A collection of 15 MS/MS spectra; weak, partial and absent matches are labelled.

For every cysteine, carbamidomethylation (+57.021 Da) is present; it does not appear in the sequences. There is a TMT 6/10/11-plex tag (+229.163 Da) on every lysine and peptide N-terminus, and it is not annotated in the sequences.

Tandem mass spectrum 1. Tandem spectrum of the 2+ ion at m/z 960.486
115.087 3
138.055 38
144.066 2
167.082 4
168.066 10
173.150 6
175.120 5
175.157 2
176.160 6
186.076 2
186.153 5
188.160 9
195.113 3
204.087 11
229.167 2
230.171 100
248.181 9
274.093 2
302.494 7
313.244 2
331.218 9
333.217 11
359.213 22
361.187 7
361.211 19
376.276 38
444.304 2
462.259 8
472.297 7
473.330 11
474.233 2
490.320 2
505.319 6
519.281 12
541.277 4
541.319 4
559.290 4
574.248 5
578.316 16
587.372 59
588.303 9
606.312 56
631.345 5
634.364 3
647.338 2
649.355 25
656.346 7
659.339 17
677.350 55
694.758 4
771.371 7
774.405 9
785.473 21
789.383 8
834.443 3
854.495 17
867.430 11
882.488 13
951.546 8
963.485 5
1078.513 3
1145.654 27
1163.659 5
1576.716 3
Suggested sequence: MTGSAPPPS(ph)PTPNK - 0.98
Chemical formula: C75[13C]8H137N18[15N]2O27PS; Theoretical neutral mass: 1918.9629 Da; Cleavages seen: 10 of 13; Protein: Zinc finger MYM-type protein 2 (ZMYM2, Q9UBW7); Measured neutral mass: 1918.957 Da
Fragment matches: PP internal (195.113), tag ion (230.171), a1 (333.217), b1 (361.211), y1 (376.276), b2 (462.259), y2 (490.320), b3 (519.281), a4 (578.316), y3 (587.372), b4-H2O (588.303), b4 (606.312), a5 (649.355), b5-H2O (659.339), b5 (677.350), b6 (774.405), y5 (785.473), y6-H3PO4 (854.495), y7-H3PO4 (951.546), y9-H3PO4 (1145.654)

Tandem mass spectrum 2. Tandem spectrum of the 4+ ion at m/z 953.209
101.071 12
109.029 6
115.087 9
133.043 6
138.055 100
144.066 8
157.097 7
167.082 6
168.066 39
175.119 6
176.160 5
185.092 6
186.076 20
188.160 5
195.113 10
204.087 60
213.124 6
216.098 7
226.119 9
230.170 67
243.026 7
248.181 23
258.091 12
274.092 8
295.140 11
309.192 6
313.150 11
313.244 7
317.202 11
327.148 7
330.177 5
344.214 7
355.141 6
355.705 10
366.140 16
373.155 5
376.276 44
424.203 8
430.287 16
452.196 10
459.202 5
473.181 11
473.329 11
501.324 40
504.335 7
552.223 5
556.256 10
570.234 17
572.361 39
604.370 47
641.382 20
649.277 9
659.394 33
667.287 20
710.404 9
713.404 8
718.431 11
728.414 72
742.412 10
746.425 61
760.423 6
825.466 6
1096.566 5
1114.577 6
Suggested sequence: unassigned
Measured neutral mass: 3808.807 Da

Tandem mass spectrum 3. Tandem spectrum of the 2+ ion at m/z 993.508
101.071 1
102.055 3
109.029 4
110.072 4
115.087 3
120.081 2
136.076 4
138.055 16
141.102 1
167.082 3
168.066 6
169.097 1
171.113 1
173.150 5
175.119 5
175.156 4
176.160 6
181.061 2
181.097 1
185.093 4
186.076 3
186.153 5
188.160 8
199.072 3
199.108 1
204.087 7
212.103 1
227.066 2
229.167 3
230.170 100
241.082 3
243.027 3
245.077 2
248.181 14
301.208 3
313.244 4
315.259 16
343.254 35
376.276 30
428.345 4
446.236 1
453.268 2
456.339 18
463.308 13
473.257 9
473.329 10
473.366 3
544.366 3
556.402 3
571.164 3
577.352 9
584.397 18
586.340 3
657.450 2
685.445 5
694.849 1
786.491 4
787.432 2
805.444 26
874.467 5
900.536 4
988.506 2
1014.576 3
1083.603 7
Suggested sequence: LLQTTNNS(ph)PMNSK - 0.99
Chemical formula: C75[13C]8H143N20[15N]2O29PS; Theoretical neutral mass: 1985.0059 Da; Cleavages seen: 11 of 12; Protein: GTP-binding protein 1 (GTPBP1, O00178); Measured neutral mass: 1985.001 Da
Fragment matches: Q immonium (101.071), tag ion (230.170), a1 (315.259), b1 (343.254), y1 (376.276), a2 (428.345), b2 (456.339), y2 (463.308), a3 (556.402), y3 (577.352), b3 (584.397), a4 (657.450), b4 (685.445), b5 (786.491), y5-H2O (787.432), y5 (805.444), y6-H3PO4 (874.467), b6 (900.536), y7-H3PO4 (988.506), b7 (1014.576), b8-H3PO4 (1083.603)

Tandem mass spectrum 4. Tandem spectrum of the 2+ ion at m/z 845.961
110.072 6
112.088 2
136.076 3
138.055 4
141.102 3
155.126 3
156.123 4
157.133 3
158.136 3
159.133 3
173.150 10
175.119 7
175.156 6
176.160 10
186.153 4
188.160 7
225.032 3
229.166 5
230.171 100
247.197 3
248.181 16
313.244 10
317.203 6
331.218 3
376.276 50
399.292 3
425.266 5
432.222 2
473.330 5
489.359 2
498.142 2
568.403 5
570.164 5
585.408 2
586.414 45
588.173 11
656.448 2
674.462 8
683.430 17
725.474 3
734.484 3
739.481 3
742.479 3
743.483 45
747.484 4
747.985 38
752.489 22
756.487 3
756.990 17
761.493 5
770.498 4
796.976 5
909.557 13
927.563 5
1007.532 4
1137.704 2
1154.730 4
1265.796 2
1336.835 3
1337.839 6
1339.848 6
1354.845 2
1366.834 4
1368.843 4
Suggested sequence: SKS(ph)PS(ph)PLK - 0.99
Chemical formula: C61[13C]12H128N13[15N]3O24P2; Theoretical neutral mass: 1689.9076 Da; Cleavages seen: 5 of 7; Protein: Pre-mRNA cleavage complex 2 protein Pcf11 (PCF11, O94913); Measured neutral mass: 1689.907 Da
Fragment matches: tag ion (230.171), b1 (317.203), y1 (376.276), y2 (489.359), y3-H2O (568.403), y3 (586.414), b2-H2O (656.448), b2 (674.462), b3-H3PO4 (743.483), y5-H3PO4 (752.489), prec-H3PO4^2 (796.976), b5-H3PO4 (1007.532)

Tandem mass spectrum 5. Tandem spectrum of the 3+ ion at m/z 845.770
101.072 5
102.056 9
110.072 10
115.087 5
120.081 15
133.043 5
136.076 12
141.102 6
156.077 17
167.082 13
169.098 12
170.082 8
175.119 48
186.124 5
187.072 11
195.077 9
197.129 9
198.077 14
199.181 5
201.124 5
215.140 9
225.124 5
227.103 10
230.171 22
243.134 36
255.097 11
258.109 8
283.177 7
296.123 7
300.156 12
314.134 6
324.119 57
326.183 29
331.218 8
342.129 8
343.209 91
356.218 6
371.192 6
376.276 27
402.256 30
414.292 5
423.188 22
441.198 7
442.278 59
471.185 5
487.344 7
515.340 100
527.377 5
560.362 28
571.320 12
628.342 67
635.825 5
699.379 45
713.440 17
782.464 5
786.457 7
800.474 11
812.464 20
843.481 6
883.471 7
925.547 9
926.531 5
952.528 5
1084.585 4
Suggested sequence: TALPTSGS(ph)SAGELELLAGEVPAR - 0.55 or TALPTSGSS(ph)AGELELLAGEVPAR - 0.30 or TALPTS(ph)GSSAGELELLAGEVPAR - 0.15
Positional isomers that this scan does not fully resolve.
Protein: Epsin-1 (EPN1, Q9Y6I3); Measured neutral mass: 2534.288 Da
Fragment matches, assuming the first: E immonium (102.056), PA-CO internal (141.102), PA internal (169.098), y1 (175.119), GE internal (187.072), VP internal (197.129), EL-CO internal (215.140), EL-H2O internal (225.124), tag ion (230.171), EL internal (243.134), AGE internal (258.109), GEL internal (300.156), y3-NH3 (326.183), b1 (331.218), y3 (343.209), LEL internal (356.218), AGEL internal (371.192), b2 (402.256), y4 (442.278), a3 (487.344), b3 (515.340), y5 (571.320), y6 (628.342), y7 (699.379), b5 (713.440), b6-H2O (782.464), b6 (800.474), y8 (812.464), y9 (925.547), b10-H3PO4 (1084.585)

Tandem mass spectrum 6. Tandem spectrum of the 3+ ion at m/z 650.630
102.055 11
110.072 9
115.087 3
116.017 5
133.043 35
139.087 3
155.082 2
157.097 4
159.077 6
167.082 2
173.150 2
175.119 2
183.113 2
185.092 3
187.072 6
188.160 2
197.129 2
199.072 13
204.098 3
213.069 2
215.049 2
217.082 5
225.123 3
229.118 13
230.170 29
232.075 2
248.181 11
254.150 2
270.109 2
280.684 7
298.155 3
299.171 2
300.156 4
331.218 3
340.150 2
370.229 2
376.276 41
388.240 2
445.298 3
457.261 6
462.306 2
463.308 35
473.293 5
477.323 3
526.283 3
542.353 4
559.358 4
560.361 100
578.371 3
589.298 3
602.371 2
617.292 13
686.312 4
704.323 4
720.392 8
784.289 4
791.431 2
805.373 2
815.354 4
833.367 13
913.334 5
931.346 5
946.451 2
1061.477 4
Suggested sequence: TGS(ph)CSELDACPSK - 0.98
Chemical formula: C70[13C]8H131N18[15N]2O31PS2; Theoretical neutral mass: 1948.8677 Da; Cleavages seen: 8 of 12; Protein: Kinesin-like protein KIF13A (KIF13A, Q9H1H9); Measured neutral mass: 1948.868 Da
Fragment matches: E immonium (102.055), C(cam) immonium (133.043), PS-CO internal (157.097), DA-CO internal (159.077), PS-H2O internal (167.082), PS internal (185.092), DA internal (187.072), SE-H2O internal (199.072), SE internal (217.082), LD internal (229.118), tag ion (230.170), AC internal (232.075), y3^2 (280.684), LDA internal (300.156), b1 (331.218), b2-H2O (370.229), y1 (376.276), b2 (388.240), y2-H2O (445.298), b3-H3PO4 (457.261), y2 (463.308), y3-H2O (542.353), y3 (560.361), b4-H3PO4 (617.292), b5-H3PO4 (704.323), y4 (720.392), b5-H2O (784.289), y5 (791.431), b6-H3PO4 (833.367), b6-H2O (913.334), b6 (931.346), b7-H3PO4 (946.451), b8-H3PO4 (1061.477)

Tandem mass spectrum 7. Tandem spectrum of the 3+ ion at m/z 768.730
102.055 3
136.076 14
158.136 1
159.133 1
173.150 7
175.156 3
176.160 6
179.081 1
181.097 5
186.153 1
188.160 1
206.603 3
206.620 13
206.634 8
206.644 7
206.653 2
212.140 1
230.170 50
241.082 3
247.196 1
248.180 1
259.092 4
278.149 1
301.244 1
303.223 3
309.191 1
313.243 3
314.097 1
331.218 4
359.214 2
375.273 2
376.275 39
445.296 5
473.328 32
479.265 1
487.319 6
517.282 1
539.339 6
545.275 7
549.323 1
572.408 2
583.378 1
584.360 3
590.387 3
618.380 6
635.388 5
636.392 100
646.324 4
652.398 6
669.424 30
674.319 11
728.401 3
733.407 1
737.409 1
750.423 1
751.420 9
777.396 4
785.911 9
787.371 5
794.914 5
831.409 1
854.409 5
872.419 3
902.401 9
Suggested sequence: TRLS(ph)PPRASYDDPYK - 0.80 or TRLSPPRAS(ph)YDDPYK - 0.20
Positional isomers that this scan does not fully resolve.
Protein: RNA-binding protein 14 (RBM14, Q96PK6); Measured neutral mass: 2303.168 Da
Fragment matches, assuming the first: Y immonium (136.076), tag ion (230.170), a1 (303.223), b1 (331.218), y1 (376.275), b2 (487.319), y2 (539.339), a3 (572.408), b3-NH3 (583.378), y3-H2O (618.380), y3 (636.392), b4-H3PO4 (669.424), b11-H3PO4^2 (728.401), y4-H2O (733.407), y4 (751.420), b12-H3PO4^2 (785.911)

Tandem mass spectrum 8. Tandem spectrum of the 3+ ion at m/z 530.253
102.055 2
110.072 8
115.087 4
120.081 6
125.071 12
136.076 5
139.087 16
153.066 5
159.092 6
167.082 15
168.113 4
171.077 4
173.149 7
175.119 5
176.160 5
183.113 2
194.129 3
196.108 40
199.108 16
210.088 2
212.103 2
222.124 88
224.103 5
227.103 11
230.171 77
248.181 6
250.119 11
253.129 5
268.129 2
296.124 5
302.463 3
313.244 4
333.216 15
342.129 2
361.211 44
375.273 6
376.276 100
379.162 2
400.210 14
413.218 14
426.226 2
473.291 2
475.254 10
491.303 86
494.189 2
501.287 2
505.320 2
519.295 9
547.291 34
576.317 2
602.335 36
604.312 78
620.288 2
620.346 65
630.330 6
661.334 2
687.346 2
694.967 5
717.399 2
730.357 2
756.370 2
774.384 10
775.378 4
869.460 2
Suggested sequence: MWGTS(ph)PEDK - 0.90 or MWGT(ph)SPEDK - 0.10
Positional isomers that this scan does not fully resolve.
Chemical formula: C61[13C]8H108N13[15N]2O23PS; Theoretical neutral mass: 1587.7410 Da; Cleavages seen: 7 of 8; Protein: mRNA (2'-O-methyladenosine-N(6)-)-methyltransferase (PCIF1, Q9H4Z3); Measured neutral mass: 1587.737 Da
Fragment matches, assuming the first: E immonium (102.055), W immonium (159.092), PE-CO internal (199.108), PE internal (227.103), tag ion (230.171), a1 (333.216), PED internal (342.129), b1 (361.211), y1 (376.276), y2-H2O (473.291), y2 (491.303), a2 (519.295), b2 (547.291), a3 (576.317), y3-H2O (602.335), b3 (604.312), y3 (620.346), b4-H2O (687.346), y4 (717.399), b5-H3PO4 (774.384), b5-H3PO4 M+1 (775.378)

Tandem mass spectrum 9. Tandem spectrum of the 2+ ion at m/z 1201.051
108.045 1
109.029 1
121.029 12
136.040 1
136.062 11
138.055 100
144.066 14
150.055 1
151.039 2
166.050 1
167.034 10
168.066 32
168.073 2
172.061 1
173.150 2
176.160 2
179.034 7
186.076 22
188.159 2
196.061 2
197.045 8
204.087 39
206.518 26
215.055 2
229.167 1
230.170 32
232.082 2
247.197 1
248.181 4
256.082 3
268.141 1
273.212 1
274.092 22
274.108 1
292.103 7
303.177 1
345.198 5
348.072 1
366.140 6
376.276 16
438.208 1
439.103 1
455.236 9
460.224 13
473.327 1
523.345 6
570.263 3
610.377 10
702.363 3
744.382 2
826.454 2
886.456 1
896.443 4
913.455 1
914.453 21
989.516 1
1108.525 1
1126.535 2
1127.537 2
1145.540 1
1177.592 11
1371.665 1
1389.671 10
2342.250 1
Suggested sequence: DDQRST(ph)PDSTYSESFK - 0.75 or DDQRS(ph)TPDSTYSESFK - 0.20
Positional isomers that this scan does not fully resolve.
Protein: Grainyhead-like protein 2 homolog (GRHL2, Q6ISB3); Measured neutral mass: 2400.087 Da
Fragment matches, assuming the first: tag ion (230.170), b1 (345.198), y1 (376.276), b2 (460.224), y2 (523.345), y3 (610.377), b4 (744.382), y5 (826.454), b6-H3PO4 (914.453), y6 (989.516), b8-H3PO4 (1126.535), b8-H3PO4 M+1 (1127.537), y8 (1177.592), y10-H2O (1371.665), y10 (1389.671)

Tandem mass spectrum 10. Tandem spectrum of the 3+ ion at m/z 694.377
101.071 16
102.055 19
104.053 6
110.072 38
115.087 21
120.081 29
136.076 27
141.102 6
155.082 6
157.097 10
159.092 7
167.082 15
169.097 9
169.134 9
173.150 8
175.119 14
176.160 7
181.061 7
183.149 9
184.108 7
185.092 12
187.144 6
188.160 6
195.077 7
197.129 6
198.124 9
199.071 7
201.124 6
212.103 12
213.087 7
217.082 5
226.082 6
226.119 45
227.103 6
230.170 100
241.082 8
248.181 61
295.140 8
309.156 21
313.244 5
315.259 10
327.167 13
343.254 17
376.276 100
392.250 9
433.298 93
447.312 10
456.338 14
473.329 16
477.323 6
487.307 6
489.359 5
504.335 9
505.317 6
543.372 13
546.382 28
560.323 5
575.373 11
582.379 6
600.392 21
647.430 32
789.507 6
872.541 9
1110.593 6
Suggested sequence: no confident match
Measured neutral mass: 2080.109 Da

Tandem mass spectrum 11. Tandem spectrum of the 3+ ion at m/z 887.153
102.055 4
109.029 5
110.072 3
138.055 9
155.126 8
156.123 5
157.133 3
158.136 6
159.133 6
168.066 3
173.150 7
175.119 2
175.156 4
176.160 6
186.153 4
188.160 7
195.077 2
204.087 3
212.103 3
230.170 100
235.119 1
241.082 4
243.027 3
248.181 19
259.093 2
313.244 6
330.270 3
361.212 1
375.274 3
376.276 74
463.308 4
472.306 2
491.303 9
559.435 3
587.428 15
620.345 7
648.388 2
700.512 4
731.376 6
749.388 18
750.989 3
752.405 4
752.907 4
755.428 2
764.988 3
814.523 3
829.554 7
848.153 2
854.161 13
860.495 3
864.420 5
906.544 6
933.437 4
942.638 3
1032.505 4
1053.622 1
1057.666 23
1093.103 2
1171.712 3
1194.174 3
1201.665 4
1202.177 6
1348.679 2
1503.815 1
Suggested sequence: KIEIDNKVS(ph)DEEDK selected as M+1 - 0.99
Chemical formula: C101[13C]16H197N22[15N]4O40P; Theoretical neutral mass: 2657.4336 Da; Cleavages seen: 13 of 13; Protein: Centromere protein C (CENPC, Q03188); Measured neutral mass: 2658.437 Da (M+1 peak)
Fragment matches: E immonium (102.055), tag ion (230.170), EE-H2O internal (241.082), EE internal (259.093), y1 (376.276), b4-NH3^2 (463.308), NK internal (472.306), y2 (491.303), a1 (559.435), b1 (587.428), y3 (620.345), b2 (700.512), y4-H2O (731.376), y4 (749.388), y9-H3PO4^2 (752.405), y9-H3PO4^2 M+1 (752.907), b7^2 (764.988), b8^2 (814.523), b3 (829.554), prec-H3PO4^3 (854.161), y5 (864.420), b10-H3PO4^2 (906.544), y6-H3PO4 (933.437), b4 (942.638), y7-H3PO4 (1032.505), b5 (1057.666), b13-H3PO4^2 (1093.103), b6 (1171.712), y9-H3PO4 (1503.815)

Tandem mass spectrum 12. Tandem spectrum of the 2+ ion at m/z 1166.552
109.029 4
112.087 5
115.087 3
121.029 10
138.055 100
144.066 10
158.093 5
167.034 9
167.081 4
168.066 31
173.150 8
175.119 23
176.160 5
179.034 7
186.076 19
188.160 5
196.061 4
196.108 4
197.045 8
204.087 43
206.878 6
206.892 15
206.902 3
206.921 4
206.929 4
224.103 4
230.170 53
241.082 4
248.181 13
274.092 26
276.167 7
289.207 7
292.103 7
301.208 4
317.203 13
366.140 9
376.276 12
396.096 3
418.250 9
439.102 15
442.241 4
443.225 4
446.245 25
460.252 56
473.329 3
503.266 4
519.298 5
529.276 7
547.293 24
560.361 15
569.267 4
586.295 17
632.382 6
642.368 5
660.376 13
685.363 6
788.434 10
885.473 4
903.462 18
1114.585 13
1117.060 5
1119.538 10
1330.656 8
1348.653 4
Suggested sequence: not identified
Measured neutral mass: 2331.089 Da

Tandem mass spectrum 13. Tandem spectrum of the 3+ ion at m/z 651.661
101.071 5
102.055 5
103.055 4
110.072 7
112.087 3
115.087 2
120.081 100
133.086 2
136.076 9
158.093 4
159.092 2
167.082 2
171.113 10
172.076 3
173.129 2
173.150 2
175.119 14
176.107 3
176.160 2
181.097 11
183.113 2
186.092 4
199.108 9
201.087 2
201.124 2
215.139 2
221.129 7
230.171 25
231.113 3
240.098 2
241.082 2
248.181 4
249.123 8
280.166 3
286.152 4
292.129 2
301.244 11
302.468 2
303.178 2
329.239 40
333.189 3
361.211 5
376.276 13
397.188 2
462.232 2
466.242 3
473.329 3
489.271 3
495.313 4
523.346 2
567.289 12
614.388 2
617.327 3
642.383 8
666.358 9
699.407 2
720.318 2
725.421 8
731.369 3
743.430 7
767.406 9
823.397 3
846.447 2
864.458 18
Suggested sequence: VPS(ph)FTFTPTVTYQR - 0.75 or VPSFTFT(ph)PTVTYQR - 0.15 or VPSFT(ph)FTPTVTYQR - 0.05
Positional isomers that this scan does not fully resolve.
Protein: Roundabout homolog 1 (ROBO1, Q9Y6N7); Measured neutral mass: 1951.961 Da
Fragment matches, assuming the first: Q immonium (101.071), R-NH3 immonium (112.087), F immonium (120.081), Y immonium (136.076), y1-NH3 (158.093), TP-CO internal (171.113), TV-CO internal (173.129), y1 (175.119), TP-H2O internal (181.097), TV-H2O internal (183.113), TP internal (199.108), TV internal (201.124), FT-CO internal (221.129), tag ion (230.171), FT-H2O internal (231.113), FT internal (249.123), y2-NH3 (286.152), YQ internal (292.129), a1 (301.244), y2 (303.178), b1 (329.239), y3 (466.242), b3-H3PO4 (495.313), y4 (567.289), b4-H3PO4 (642.383), y5 (666.358), b5-H3PO4 (743.430), y6 (767.406), b5-H2O (823.397), y7-H2O (846.447), y7 (864.458)

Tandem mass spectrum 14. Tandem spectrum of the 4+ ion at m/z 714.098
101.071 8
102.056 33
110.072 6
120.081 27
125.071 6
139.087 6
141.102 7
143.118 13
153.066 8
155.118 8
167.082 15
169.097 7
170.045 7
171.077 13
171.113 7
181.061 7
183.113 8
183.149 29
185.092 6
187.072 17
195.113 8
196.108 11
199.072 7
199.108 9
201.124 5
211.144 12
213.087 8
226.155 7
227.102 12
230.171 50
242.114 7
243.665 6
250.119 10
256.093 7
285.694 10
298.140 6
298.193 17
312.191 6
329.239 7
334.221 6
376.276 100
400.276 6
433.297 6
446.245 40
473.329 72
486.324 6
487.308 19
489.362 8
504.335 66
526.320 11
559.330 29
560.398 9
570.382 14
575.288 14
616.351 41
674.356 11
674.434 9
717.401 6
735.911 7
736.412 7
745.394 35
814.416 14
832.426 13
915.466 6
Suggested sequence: not identified
Measured neutral mass: 2852.363 Da

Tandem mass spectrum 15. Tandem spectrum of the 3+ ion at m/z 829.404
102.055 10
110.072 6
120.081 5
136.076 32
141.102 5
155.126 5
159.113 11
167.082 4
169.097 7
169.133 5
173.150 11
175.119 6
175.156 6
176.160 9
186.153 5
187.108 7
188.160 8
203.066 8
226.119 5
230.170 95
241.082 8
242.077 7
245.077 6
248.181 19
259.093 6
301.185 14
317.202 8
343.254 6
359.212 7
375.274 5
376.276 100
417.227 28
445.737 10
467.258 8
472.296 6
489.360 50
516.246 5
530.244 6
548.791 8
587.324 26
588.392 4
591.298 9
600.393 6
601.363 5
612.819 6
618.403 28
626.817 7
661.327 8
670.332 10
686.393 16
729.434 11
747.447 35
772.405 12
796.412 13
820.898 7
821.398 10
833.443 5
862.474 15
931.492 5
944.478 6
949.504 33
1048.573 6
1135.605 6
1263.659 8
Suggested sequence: no peptide assigned
Measured neutral mass: 2485.190 Da

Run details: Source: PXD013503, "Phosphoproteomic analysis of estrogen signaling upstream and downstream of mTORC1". The specimen is from Homo sapiens. Recorded on Q Exactive.